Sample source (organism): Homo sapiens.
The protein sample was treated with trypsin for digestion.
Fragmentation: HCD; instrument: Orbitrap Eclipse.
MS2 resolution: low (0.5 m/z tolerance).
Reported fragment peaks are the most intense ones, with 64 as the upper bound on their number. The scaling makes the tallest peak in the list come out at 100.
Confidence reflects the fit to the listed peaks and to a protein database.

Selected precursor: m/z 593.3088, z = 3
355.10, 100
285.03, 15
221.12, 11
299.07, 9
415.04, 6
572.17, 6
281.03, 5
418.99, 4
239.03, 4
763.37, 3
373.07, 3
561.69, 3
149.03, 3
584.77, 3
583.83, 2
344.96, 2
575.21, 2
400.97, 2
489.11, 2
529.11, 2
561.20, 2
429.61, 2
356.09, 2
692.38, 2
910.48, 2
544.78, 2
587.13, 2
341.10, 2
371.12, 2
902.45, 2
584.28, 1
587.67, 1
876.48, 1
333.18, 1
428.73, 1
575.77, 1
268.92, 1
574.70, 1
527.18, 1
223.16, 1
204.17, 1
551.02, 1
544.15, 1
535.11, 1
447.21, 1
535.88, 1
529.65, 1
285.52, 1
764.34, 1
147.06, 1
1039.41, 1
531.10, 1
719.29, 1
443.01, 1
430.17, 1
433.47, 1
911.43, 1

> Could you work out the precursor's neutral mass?
Using (m/z − 1.00728) × 3, the mass is 1776.905 Da.

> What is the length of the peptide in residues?
It has 16 residues.

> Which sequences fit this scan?
  ANIRNM[Oxidation]SVIAHVDHGK, near certain, 99%

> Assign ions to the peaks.
763.37 = y7 | 355.10 = y10+++ | 299.07 = b3 | 285.03 = b5++ | 281.03 = b3-H2O | 764.34 = y7 M+1

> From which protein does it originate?
Elongation factor 2 (EEF2, P13639), residues 17 to 32.